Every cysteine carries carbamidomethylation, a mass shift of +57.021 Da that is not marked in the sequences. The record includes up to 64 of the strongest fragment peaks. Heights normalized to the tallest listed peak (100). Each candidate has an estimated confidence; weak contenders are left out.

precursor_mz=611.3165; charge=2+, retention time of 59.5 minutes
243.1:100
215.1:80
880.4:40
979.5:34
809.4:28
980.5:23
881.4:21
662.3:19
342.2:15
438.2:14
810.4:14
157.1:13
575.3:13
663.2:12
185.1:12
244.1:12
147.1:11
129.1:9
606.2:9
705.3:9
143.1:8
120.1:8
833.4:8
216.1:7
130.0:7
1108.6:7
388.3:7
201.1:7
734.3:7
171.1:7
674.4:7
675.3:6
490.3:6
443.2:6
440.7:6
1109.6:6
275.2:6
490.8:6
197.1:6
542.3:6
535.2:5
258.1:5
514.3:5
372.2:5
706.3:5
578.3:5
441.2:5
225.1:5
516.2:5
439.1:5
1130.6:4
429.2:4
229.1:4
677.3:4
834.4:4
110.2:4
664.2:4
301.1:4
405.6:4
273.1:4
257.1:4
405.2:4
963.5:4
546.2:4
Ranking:
* LEVAFSHYQK (confidence 0.99)
Formula: C57H84N14O16
Calculated mass: 1220.6190 Da
Intensity explained: 68%
Bond coverage: 9 of 9
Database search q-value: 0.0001
Precursor neutral mass: 1220.618 Da
Annotated peaks:
110.2	Imm-H
120.1	Imm-F
129.1	y_1-18
147.1	y_1
215.1	a_2
225.1	b_2-18
243.1	b_2
257.1	y_2-18
258.1	y_2-17
275.2	y_2
342.2	b_3
405.2	y_6^2
438.2	y_3
439.1	y_3 13C
440.7	y_7^2
490.3	y_8^2
542.3	b_5-18
575.3	y_4
662.3	y_5
809.4	y_6
810.4	y_6 13C
880.4	y_7
881.4	y_7 13C
979.5	y_8
980.5	y_8 13C
1108.6	y_9
1109.6	y_9 13C

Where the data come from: Sample: Mus musculus. Protein digestion was performed with trypsin. Fragment tolerance: 0.5 m/z.